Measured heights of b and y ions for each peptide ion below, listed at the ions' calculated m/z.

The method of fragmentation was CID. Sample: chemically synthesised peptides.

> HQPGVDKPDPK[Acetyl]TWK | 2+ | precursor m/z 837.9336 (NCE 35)
266.125 [18] <b2>
333.192 [2] <y2>
434.240 [2] <y3>
519.267 [2] <b5>
578.803 [1] <y9(2+)>
634.294 [14] <b6>
656.848 [1] <y11(2+)>
671.841 [2] <b12(2+)>
701.398 [85] <y5>
705.375 [18] <y12(2+)>
762.389 [8] <b7>
764.881 [8] <b13(2+)>
769.404 [5] <y13(2+)>
816.425 [2] <y6>
913.478 [12] <y7>
974.469 [61] <b9>
1041.573 [21] <y8>
1156.600 [5] <y9>
1241.627 [2] <b11>
1312.690 [1] <y11>
1342.675 [2] <b12>
1409.742 [100] <y12>

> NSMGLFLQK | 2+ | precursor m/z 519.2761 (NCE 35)
202.082 [18] <b2>
275.171 [6] <y2>
333.123 [30] <b3>
388.255 [10] <y3>
390.144 [6] <b4>
418.739 [10] <y7(2+)>
462.255 [13] <y8(2+)>
503.228 [15] <b5>
535.324 [40] <y4>
648.408 [11] <y5>
650.297 [4] <b6>
705.429 [100] <y6>
763.381 [3] <b7>
836.470 [53] <y7>
891.439 [11] <b8>
923.502 [2] <y8>

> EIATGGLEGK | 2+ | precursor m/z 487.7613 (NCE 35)
204.134 [21] <y2>
243.134 [9] <b2>
314.171 [3] <b3>
331.179 [6] <y7(2+)>
333.177 [21] <y3>
366.698 [33] <y8(2+)>
415.219 [2] <b4>
446.261 [7] <y4>
472.240 [1] <b5>
503.282 [21] <y5>
529.262 [2] <b6>
560.304 [100] <y6>
661.352 [47] <y7>
732.389 [44] <y8>
771.388 [2] <b8>

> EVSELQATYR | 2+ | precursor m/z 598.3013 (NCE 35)
175.119 [2] <y1>
229.118 [11] <b2>
316.150 [2] <b3>
338.182 [45] <y2>
376.208 [2] <y6(2+)>
439.230 [56] <y3>
440.730 [8] <y7(2+)>
445.193 [6] <b4>
484.246 [31] <y8(2+)>
510.267 [100] <y4>
533.780 [1] <y9(2+)>
558.277 [15] <b5>
638.326 [88] <y5>
686.336 [11] <b6>
751.410 [53] <y6>
757.373 [8] <b7>
858.420 [8] <b8>
880.452 [12] <y7>
967.484 [56] <y8>
1021.484 [3] <b9>

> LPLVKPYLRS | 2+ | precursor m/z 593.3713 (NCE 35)
211.144 [14] <b2>
324.228 [14] <b3>
324.726 [2] <b6(2+)>
382.227 [6] <y6(2+)>
423.297 [23] <b4>
431.761 [2] <y7(2+)>
488.303 [19] <y8(2+)>
536.829 [99] <y9(2+)>
538.298 [4] <y4>
540.850 [11] <b9(2+)>
551.392 [13] <b5>
635.351 [100] <y5>
763.446 [57] <y6>
862.515 [39] <y7>
924.592 [1] <b8>
975.599 [17] <y8>
1072.651 [1] <y9>

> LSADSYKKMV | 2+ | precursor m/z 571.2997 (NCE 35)
201.123 [8] <b2>
249.127 [6] <y2>
272.160 [5] <b3>
377.222 [9] <y3>
378.210 [6] <y6(2+)>
383.193 [8] <b7(2+)>
387.187 [17] <b4>
435.723 [3] <y7(2+)>
447.240 [9] <b8(2+)>
471.242 [74] <y8(2+)>
474.219 [5] <b5>
505.317 [14] <y4>
512.760 [100] <b9(2+)>
514.758 [35] <y9(2+)>
637.283 [3] <b6>
668.380 [6] <y5>
755.412 [14] <y6>
765.378 [3] <b7>
870.439 [8] <y7>
893.473 [18] <b8>
941.476 [20] <y8>
1024.513 [5] <b9>
1028.508 [3] <y9>

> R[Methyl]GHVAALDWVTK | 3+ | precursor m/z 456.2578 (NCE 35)
147.113 [2] <y1>
183.106 [5] <b3(2+)>
228.146 [3] <b2>
232.640 [49] <b4(2+)>
248.160 [9] <y2>
267.158 [2] <y4(2+)>
268.159 [83] <b5(2+)>
303.677 [51] <b6(2+)>
324.671 [1] <y5(2+)>
347.229 [6] <y3>
360.219 [11] <b7(2+)>
365.204 [100] <b3>
381.213 [21] <y6(2+)>
416.732 [6] <y7(2+)>
417.733 [39] <b8(2+)>
464.273 [14] <b4>
501.785 [12] <y9(2+)>
510.772 [16] <b9(2+)>
533.308 [20] <y4>
535.310 [7] <b5>
560.307 [11] <b10(2+)>
570.314 [6] <y10(2+)>
598.825 [3] <y11(2+)>
606.347 [13] <b6>
610.830 [5] <b11(2+)>
648.335 [35] <y5>
719.431 [2] <b7>
761.419 [27] <y6>
832.456 [62] <y7>
834.458 [7] <b8>
903.493 [27] <y8>